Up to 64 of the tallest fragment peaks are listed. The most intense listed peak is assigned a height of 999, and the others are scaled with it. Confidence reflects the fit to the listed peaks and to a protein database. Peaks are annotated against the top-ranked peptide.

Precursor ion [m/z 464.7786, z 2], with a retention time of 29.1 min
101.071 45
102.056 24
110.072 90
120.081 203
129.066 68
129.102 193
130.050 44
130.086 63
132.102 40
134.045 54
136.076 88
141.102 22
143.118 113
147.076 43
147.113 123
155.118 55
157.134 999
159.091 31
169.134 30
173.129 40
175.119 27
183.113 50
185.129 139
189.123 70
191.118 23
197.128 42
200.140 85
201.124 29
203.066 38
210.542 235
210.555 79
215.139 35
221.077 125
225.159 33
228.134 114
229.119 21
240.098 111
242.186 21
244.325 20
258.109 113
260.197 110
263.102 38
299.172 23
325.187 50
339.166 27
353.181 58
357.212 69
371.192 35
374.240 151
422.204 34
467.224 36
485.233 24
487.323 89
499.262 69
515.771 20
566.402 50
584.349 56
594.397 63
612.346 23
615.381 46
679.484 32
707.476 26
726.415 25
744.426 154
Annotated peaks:
  147.113 y1 +K
  260.197 y2 +L
  374.240 y3 +N
  487.323 y4 +I
  615.381 y5 +Q
  744.426 y6 +E
  185.129 b2 +AI
  129.102 y1-H2O
  130.086 y1-NH3
  242.186 y2-H2O
  357.212 y3-NH3
  726.415 y6-H2O
  157.134 a2
  353.181 int. IEQ-H2O
  371.192 int. IEQ
  485.233 int. EQIN
  101.071 immonium Q
  102.056 immonium E
Putative peptide: AIEQINLK (99%)
PTMs: none | Share of listed intensity explained: 47% | Cleavages seen: 6 of 7 | Observed mass: 927.543 Da | Residues the ladder does not order: A1-I2

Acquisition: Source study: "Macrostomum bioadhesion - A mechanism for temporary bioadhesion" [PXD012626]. organism=Macrostomum lignano. Conditions of this sample: strain: DV1. The digesting enzyme was trypsin. Precursors were fragmented using HCD; instrument: Q Exactive.